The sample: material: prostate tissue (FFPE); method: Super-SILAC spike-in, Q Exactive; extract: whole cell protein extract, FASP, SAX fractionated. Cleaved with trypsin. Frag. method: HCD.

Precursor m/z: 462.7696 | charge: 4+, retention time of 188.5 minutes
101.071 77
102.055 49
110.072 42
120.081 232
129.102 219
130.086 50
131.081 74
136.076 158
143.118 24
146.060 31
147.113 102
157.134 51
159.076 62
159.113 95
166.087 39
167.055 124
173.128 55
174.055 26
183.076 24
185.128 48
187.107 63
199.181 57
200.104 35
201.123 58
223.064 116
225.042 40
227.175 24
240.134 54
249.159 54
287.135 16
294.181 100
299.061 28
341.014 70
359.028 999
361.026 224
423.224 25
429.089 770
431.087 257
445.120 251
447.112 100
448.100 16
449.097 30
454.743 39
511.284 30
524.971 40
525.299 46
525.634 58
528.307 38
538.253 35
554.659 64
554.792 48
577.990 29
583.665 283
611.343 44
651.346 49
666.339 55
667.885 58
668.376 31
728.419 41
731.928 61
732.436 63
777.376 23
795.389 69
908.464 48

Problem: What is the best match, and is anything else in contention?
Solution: VSAQKLLSLLEKDEFK (99%)

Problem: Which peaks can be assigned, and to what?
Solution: 101.07 = Q immonium; 102.06 = E immonium; 120.08 = F immonium; 129.10 = y1-H2O; 130.09 = y1-NH3; 147.11 = y1; 159.11 = a2; 187.11 = b2; 240.13 = b3-H2O; 287.14 = internal SAQ; 294.18 = y2; 423.22 = y3; 454.74 = y7^2; 511.28 = y8^2; 538.25 = y4; 554.66 = y14^3; 554.79 = y9^2; 583.67 = y15^3; 611.34 = y10^2; 666.34 = y5; 667.89 = y11^2; 731.93 = y12^2; 777.38 = y6-H2O; 795.39 = y6; 908.46 = y7

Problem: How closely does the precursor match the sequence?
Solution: The theoretical value, m/z 462.7674, yields a relative error of +4.8 ppm.